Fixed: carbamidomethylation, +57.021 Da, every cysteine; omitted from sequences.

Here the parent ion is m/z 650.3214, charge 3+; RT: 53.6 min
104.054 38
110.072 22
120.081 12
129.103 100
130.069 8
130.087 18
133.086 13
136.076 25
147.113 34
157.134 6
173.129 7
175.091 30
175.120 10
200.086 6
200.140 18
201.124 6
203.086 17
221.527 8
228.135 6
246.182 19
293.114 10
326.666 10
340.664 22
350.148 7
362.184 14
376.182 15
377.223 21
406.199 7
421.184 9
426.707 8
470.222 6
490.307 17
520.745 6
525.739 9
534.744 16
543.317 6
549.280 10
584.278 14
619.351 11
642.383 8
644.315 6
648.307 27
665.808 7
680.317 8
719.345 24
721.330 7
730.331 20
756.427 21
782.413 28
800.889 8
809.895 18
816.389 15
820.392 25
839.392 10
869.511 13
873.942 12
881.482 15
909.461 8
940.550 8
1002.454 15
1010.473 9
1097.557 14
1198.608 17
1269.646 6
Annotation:
147.113 → y1
246.182 → y2
377.223 → y3
490.307 → y4
619.351 → y5
782.413 → y6
881.482 → y7
1097.557 → y9
549.280 → y9^2
1198.608 → y10
1269.646 → y11
809.895 → y14^2
873.942 → y15^2
909.461 → y16^2
203.086 → b2
680.317 → b6
340.664 → b6^2
376.182 → b7^2
426.707 → b8^2
470.222 → b9^2
534.744 → b10^2
584.278 → b11^2
665.808 → b12^2
730.331 → b13^2
129.103 → y1-H2O
130.087 → y1-NH3
800.889 → y14-H2O^2
525.739 → b10-H2O^2
721.330 → b13-H2O^2
175.091 → a2
644.315 → prec-H2O^3
200.140 → internal-AK
293.114 → internal-YE
350.148 → internal-PDH
406.199 → internal-YEI
421.184 → internal-PDHA
104.054 → immonium M
110.072 → immonium H
136.076 → immonium Y
Plausible peptides:
#1 MAKPDHATSEVYEIMVK | almost certain, 99%
Theoretical neutral mass: 1947.9434 Da
Mass error: -0.5 ppm
Matched intensity: 70%
Cleavages seen: 14 of 16
From protein: Platelet-derived growth factor receptor alpha (PDGFRA, P16234)
Precursor neutral mass: 1947.942 Da

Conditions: Biological source: Homo sapiens. Sample conditions: material: kidney tissue; method: LC-MS/MS, Q Exactive HF. Protease: trypsin. Tandem mass spectra were obtained by HCD.